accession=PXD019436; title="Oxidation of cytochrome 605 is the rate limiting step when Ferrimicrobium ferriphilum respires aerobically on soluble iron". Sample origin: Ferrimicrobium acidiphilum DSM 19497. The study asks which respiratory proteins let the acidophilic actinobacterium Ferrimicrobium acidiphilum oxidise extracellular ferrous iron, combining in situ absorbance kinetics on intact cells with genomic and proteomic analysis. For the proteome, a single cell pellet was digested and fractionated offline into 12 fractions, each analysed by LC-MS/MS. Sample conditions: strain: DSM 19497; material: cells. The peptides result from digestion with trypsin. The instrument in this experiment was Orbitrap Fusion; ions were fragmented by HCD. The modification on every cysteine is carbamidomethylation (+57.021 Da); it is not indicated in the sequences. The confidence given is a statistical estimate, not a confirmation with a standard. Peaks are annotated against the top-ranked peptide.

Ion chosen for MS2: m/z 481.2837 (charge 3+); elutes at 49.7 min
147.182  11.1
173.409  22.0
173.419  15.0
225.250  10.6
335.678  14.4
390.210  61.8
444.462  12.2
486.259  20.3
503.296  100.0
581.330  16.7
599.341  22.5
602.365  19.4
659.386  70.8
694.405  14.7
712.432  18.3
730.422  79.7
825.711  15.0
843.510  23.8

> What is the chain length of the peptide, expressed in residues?
The peptide is 14 residues long.

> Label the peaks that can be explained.
y3 = 390.210 | y4 = 503.296 | y5 = 602.365 | y6 = 659.386 | y7 = 730.422 | y8 = 843.510 | b5 = 486.259 | b6 = 599.341 | b7 = 712.432 | b6-H2O = 581.330

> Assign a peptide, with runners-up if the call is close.
VSIADILAGVISQR
How sure: very strong
Alternatives: none

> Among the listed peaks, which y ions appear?
y3, y4, y5, y6, y7 and y8.

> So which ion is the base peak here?
m/z 503.296 is due to y4, that is, the last 4 residues (ISQR), charge 1+.

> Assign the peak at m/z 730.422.
The signal at m/z 730.422 is annotated y7: the last 7 residues (AGVISQR), charge 1+.